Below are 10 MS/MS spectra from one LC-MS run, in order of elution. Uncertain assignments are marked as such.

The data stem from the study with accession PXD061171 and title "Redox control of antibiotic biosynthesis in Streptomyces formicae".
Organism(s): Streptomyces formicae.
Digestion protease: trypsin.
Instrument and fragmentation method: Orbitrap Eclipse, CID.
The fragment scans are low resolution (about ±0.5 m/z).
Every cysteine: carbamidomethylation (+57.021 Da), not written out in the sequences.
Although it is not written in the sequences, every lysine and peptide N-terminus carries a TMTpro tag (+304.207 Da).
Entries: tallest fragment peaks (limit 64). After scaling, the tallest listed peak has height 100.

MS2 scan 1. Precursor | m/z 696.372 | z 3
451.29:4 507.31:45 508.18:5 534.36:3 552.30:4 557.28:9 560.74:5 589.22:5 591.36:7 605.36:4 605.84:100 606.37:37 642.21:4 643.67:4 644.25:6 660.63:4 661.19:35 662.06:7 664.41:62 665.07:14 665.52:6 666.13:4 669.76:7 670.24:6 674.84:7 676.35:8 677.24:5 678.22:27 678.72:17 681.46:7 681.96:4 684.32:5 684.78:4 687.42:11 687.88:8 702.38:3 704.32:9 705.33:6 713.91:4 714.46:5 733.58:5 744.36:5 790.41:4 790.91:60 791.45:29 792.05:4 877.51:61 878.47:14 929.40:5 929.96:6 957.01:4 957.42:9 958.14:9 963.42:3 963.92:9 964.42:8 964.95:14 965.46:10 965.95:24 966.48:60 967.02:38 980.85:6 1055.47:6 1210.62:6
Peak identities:
mz,ion
451.29,y1 +K
676.35,y4 +PGA
733.58,y5 +G
877.51,y7 +GS
790.91,y13++
507.31,b2 +SD
1210.62,b8
605.84,b8++
678.22,b10++ +GS
508.18,b2 M+1
878.47,y7 M+1
Proposed peptide: SDTRFPSN(deam)GSGPGAK
P(correct): 90%

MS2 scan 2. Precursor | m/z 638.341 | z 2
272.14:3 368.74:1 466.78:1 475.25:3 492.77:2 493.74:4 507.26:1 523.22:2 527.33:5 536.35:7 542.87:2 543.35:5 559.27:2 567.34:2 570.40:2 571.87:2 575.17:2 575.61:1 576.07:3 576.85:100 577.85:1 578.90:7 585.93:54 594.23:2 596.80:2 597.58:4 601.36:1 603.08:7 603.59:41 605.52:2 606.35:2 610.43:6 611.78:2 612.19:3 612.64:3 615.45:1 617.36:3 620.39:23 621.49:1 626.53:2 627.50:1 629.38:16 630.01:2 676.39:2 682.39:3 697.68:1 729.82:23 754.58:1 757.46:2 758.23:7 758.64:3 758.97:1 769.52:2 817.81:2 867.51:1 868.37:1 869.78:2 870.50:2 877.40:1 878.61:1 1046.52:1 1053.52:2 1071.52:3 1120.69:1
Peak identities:
mz,ion
594.23,y7
682.39,b3 +TYI
1071.52,b8
629.38,precursor-H2O++
Proposed peptide: TYISTGGSVS
P(correct): 75%
Could also be: none of these - 25%

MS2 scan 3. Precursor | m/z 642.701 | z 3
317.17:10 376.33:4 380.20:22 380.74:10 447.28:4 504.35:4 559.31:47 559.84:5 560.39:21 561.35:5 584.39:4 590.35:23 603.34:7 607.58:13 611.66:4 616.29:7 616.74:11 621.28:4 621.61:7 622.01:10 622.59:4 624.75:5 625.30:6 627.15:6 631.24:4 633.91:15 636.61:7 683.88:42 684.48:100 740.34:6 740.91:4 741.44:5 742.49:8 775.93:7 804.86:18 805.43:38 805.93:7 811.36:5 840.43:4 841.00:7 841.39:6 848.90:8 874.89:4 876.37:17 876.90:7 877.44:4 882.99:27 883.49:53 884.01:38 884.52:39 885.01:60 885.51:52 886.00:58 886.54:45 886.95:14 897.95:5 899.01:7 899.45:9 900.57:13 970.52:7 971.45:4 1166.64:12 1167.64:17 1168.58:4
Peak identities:
mz,ion
317.17,y3 +AAR
559.31,y5 +LE
899.45,y9
970.52,y10 +A
1166.64,y12 +PV
376.33,b1 +A
447.28,b2 +A
504.35,b3 +G
603.34,b4 +V
380.20,b5++ +R
683.88,b12++
805.43,b14++ +LE
840.43,b15++ +A
876.37,b16++ +A
742.49,b5-NH3
971.45,y10 M+1
Proposed peptide: AAGVRPVAGPADLEAAR as its M+1 isotope
P(correct): 99%

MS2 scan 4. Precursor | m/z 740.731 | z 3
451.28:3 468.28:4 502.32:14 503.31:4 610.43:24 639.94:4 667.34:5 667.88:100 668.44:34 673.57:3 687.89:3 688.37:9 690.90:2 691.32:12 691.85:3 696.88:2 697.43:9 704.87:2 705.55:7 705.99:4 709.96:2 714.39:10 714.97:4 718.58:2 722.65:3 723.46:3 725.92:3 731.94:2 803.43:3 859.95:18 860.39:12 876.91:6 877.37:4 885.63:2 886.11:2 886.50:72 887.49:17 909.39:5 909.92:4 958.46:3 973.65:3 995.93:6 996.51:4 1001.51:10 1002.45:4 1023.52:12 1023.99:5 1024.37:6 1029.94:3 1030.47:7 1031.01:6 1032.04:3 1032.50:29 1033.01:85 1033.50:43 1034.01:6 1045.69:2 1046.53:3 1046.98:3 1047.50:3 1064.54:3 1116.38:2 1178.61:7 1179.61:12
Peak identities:
mz,ion
502.32,y4
886.50,y8
1001.51,y9 +D
803.43,y12++ +GKD
468.28,b1 +Y
610.43,b5++
667.88,b6++ +D
859.95,b10++
1023.52,b13++ +VVE
503.31,y4 M+1
887.49,y8 M+1
1002.45,y9 M+1
Proposed peptide: YFGKDDPATDVVER
P(correct): 99%

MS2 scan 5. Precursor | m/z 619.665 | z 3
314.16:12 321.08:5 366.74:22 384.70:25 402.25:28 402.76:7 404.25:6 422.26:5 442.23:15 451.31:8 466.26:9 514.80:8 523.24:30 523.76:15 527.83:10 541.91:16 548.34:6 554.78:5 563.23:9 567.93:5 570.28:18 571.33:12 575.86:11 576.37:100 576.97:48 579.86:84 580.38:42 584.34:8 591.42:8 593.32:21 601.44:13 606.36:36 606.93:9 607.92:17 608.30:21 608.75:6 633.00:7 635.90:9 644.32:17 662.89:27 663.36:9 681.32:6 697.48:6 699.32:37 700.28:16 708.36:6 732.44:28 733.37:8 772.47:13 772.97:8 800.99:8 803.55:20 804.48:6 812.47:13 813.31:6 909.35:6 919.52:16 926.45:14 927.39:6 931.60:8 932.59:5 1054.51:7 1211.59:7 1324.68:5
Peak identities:
mz,ion
314.16,y3 +GHT
442.23,y4 +Q
570.28,y5 +Q
699.32,y6 +E
812.47,y7 +L
926.45,y8 +N
1054.51,y9 +Q
527.83,y9++
563.23,y10++ +A
404.25,b1 +V
548.34,b3 +GS
732.44,b5 +AL
366.74,b5++
803.55,b6 +A
402.25,b6++
931.60,b7 +Q
466.26,b7++
523.24,b8++ +N
579.86,b9++ +L
644.32,b10++ +E
708.36,b11++ +Q
772.47,b12++ +Q
800.99,b13++ +G
681.32,y6-H2O
601.44,b4-H2O
591.42,a4
700.28,y6 M+1
733.37,b5 M+1
804.48,b6 M+1
813.31,y7 M+1
927.39,y8 M+1
932.59,b7 M+1
Proposed peptide: VGSALAQNLEQQGHT
P(correct): 99%

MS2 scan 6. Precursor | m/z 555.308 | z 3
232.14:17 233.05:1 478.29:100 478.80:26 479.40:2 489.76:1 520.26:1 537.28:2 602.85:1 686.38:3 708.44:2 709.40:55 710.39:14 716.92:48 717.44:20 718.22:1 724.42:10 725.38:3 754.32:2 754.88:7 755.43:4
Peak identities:
mz,ion
232.14,y2 +GR
686.38,y6
478.29,y8++ +LR
709.40,b4
716.92,b10++
710.39,b4 M+1
Proposed peptide: FAADLRPELDGR
P(correct): 85%
Could also be: none of these - 15%

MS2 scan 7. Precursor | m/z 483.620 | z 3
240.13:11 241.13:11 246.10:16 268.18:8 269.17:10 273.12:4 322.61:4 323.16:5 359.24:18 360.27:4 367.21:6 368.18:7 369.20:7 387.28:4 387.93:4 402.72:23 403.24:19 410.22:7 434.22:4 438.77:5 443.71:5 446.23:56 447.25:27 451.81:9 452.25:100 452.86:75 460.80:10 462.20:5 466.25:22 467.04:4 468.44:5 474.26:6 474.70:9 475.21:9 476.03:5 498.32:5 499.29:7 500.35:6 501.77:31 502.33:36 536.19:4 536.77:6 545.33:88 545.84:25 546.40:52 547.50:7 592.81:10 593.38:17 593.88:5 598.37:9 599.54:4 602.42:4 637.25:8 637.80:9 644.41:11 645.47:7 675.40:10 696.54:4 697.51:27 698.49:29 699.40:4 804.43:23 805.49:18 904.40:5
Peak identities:
mz,ion
246.10,y2 +AR
359.24,y3 +I
446.23,y4 +S
273.12,y5++ +V
644.41,y6 +V
322.61,y6++
387.28,y7++ +E
451.81,y8++ +E
475.21,b2 +GL
675.40,b4 +AE
804.43,b5 +E
402.72,b5++
501.77,b7++ +VV
637.25,b10++ +SIA
592.81,b9-H2O++
545.33,y5 or b8++
360.27,y3 M+1
Proposed peptide: GLAEEVVSIAR as its M+1 isotope
P(correct): 99%

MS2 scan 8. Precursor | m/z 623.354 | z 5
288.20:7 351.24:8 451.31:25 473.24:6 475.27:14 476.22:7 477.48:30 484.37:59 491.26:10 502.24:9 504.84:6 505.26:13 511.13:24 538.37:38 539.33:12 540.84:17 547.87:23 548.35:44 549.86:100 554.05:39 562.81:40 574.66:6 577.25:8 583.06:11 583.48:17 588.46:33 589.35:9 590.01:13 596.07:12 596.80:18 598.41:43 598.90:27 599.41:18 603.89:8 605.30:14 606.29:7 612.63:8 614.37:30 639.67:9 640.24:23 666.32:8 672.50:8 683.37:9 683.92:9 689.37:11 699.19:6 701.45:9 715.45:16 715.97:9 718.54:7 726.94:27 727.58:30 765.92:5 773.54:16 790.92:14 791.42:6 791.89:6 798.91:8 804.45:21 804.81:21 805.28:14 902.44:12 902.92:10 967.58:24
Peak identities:
mz,ion
451.31,y1 +K
538.37,y2 +S
701.45,y3 +Y
351.24,y3++
549.86,y7++
598.41,y8++ +P
726.94,y11++ +SGL
791.42,y12++ +E
715.45,b7++
765.92,b8++ +T
902.44,b11++ +ESG
683.37,y10++ or y3-H2O
Proposed peptide: FDITTDKTESGLPVLNAYSK as its M+1 isotope
P(correct): 99%

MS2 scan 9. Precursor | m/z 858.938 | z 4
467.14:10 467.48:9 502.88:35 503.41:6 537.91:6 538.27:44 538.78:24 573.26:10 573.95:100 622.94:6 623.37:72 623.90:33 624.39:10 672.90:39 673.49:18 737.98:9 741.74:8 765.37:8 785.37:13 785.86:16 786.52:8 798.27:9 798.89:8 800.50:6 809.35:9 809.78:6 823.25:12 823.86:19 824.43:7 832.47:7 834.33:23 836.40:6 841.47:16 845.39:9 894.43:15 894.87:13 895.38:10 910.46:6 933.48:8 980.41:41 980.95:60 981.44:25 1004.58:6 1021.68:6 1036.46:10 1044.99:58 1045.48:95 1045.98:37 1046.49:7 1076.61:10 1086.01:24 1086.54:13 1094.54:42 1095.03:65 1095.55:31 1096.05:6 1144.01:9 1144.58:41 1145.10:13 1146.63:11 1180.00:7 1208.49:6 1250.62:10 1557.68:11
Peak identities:
mz,ion
573.26,y15+++
894.43,y16++ +A
980.95,y18++ +N(deam)G
1045.48,y19++ +E
1095.03,y20++ +V
1144.58,y21++ +V
1180.00,y22++ +A
1250.62,y24++ +AA
834.33,b5
933.48,b6 +V
467.48,b6++
1004.58,b7 +A
502.88,b7++
1146.63,b9 +AA
573.95,b9++
623.37,b10++ +V
672.90,b11++ +V
Proposed peptide: EDIDGVAAAVVEN(deam)GADTAVTVAPFHGFIWR
P(correct): 75%
Could also be: none of these - 25%

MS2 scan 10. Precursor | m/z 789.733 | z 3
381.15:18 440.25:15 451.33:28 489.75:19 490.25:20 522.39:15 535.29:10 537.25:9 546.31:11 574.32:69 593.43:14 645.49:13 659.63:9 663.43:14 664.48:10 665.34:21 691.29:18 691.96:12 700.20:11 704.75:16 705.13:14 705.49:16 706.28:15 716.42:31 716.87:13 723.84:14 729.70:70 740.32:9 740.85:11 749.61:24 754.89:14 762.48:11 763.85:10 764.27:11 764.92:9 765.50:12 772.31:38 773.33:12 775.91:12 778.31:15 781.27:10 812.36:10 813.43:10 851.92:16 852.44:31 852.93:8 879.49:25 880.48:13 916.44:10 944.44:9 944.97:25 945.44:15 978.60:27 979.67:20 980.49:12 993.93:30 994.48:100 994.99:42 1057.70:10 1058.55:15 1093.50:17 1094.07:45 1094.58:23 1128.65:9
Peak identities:
mz,ion
381.15,y3 +QAY
537.25,y5 +GV
665.34,y6 +Q
812.36,y7 +F
546.31,b2 +QL
645.49,b3 +V
716.42,b4 +A
879.49,b5 +Y
978.60,b6 +V
704.75,b10++
778.31,b11++ +F
852.44,b12++ +F
944.44,b14++ +QG
994.48,b15++ +V
1093.50,b17++ +QA
880.48,b5 M+1
979.67,b6 M+1
Proposed peptide: QLVAYVGEDEFFQGVQAY
P(correct): 90%